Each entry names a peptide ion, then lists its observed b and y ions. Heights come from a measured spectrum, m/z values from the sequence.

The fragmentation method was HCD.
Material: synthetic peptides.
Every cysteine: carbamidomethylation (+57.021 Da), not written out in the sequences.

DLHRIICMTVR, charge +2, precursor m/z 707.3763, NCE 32
175.119 28 y1
274.187 2 y2
366.177 5 b3
454.742 4 b7++
506.276 4 y4
520.262 4 b8++
522.278 4 b4
524.791 2 y8++
570.786 4 b9++
593.321 11 y9++
635.362 3 b5
649.863 100 y10++
666.306 6 y5
748.446 5 b6
779.390 11 y6
892.474 17 y7
908.477 2 b7
1039.518 4 b8
1140.565 4 b9
1239.634 8 b10

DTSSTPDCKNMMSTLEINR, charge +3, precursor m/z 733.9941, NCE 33
175.119 19 y1
217.082 29 b2
289.162 9 y2
373.214 2 y6++
402.246 31 y3
531.289 48 y4
644.373 33 y5
668.839 3 y11++
745.420 32 y6
748.855 14 y12++
832.452 100 y7
854.894 41 y14++
905.418 12 y15++
963.493 48 y8
992.399 12 b9
1094.533 22 y9
1106.442 10 b10
1208.576 23 y10
1336.671 5 y11

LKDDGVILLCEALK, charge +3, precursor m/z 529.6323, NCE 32
147.113 24 y1
242.186 8 b2
260.197 12 y2
331.234 14 y3
357.213 9 b3
367.199 10 y6++
423.741 5 y7++
460.277 14 y4
472.240 6 b4
529.818 10 y9++
620.307 89 y5
628.330 85 b6
733.391 100 y6
741.414 70 b7
846.475 63 y7
854.498 21 b8
959.559 13 y8

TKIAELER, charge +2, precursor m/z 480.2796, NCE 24
175.119 3 y1
230.150 35 b2
304.162 1 y2
343.234 16 b3
365.708 1 y6++
414.271 3 b4
417.246 4 y3
429.756 12 y7++
543.314 1 b5
546.288 9 y4
617.325 52 y5
656.398 1 b6
730.409 100 y6
785.440 1 b7
858.504 1 y7

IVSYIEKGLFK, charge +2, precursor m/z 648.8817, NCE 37
147.113 27 y1
213.160 77 b2
294.181 28 y2
300.192 20 b3
407.265 6 y3
417.242 6 b7++
417.758 7 y7++
463.255 5 b4
464.287 64 y4
499.289 13 y8++
542.805 20 y9++
576.339 3 b5
592.382 51 y5
705.382 2 b6
721.424 58 y6
834.508 55 y7
890.498 8 b8
997.572 23 y8
1003.582 2 b9
1084.604 100 y9
1183.672 13 y10

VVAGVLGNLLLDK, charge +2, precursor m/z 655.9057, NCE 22
147.113 3 y1
199.144 50 b2
262.140 10 y2
270.181 16 b3
327.203 25 b4
375.224 11 y3
426.271 37 b5
443.274 2 y8++
488.308 8 y4
492.808 2 y9++
521.319 2 y10++
539.355 29 b6
556.837 37 y11++
596.377 3 b7
601.392 3 y5
606.372 11 y12++
710.420 1 b8
715.435 8 y6
772.456 75 y7
823.504 5 b9
885.540 85 y8
936.588 8 b10
984.609 10 y9
1041.630 34 y10
1049.672 5 b11
1112.667 100 y11
1164.699 2 b12
1211.736 2 y12

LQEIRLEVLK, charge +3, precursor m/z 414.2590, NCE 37
147.113 100 y1
242.150 13 b2
260.197 39 y2
320.692 2 b5++
359.265 6 y3
371.193 3 b3
379.250 3 y6++
435.792 10 y7++
488.308 3 y4
491.290 2 b8++
500.314 9 y8++
564.343 6 y9++
601.392 4 y5
640.378 7 b5
757.493 4 y6
870.577 8 y7
882.504 11 b7
981.573 14 b8
999.620 8 y8

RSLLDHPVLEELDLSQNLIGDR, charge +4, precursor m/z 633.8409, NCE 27
175.119 6 y1
347.167 29 y3
408.222 3 y7++
451.738 3 y8++
460.251 41 y4
573.336 15 y5
580.825 7 b10++
585.336 3 b5
645.346 33 b11++
654.009 11 b17+++
687.378 26 y6
691.704 8 b18+++
701.888 12 b12++
722.394 10 b6
759.402 100 b13++
815.437 13 y7
815.944 17 b14++
859.460 8 b15++
902.469 11 y8
923.489 6 b16++
980.510 11 b17++

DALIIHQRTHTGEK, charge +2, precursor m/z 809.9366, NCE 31
300.155 92 b3
413.239 53 b4
434.225 43 y4
547.279 36 y9++
603.821 30 y10++
660.363 37 y11++
663.382 35 b6
736.884 77 b13++
752.423 100 y13++
956.491 34 y8
1093.550 56 y9
1206.634 62 y10

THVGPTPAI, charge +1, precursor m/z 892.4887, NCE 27
239.114 32 b2
300.192 100 y3
338.182 40 b3
395.204 20 b4
555.314 46 y6
593.304 43 b6
654.382 62 y7
761.394 29 b8